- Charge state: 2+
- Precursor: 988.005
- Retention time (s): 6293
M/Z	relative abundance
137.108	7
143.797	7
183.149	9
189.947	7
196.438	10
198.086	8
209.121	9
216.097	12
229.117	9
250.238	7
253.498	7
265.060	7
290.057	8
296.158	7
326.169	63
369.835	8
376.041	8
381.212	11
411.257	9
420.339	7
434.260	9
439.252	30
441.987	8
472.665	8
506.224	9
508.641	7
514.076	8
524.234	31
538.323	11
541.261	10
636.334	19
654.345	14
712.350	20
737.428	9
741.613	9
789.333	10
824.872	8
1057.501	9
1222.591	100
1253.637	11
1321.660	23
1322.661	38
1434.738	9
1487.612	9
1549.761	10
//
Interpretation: QSPIDIVPNEAVYDSSLK
Posterior probability: 90%
Modified residues: none | Formula: C87H139N21O31 | Monoisotopic mass: 1973.9946 Da | Explained intensity: 64% | Bonds covered: 7 of 17 | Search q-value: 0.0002 | Source protein: Carbonic anhydrase (cahz, A0A671VMP8) | Protein positions: 28-45 | Species: Sparus aurata | Neutral mass: 1973.995 Da | Order not fixed by the main ion series: Q1-S2, P3-I4, P8-V12, Y13-D14, S15-K18
Interpreted peaks: b2-H2O (198.086), b2 (216.097), ID internal (229.117), PID internal (326.169), y4 (434.260), PIDI internal (439.252), b5-NH3 (524.234), PIDIV internal (538.323), b5 (541.261), b6-H2O (636.334), b6 (654.345), y6 (712.350), y11 (1222.591), y12 (1321.660), y12 isotope (1322.661), y13 (1434.738), y14 (1549.761)

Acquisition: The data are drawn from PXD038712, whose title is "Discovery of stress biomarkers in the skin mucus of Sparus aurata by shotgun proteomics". Material from Sparus aurata was analysed. The sample: material: skin mucus; treatment: hypoxia. enzyme=trypsin. Measurements were performed with Q Exactive as the instrument.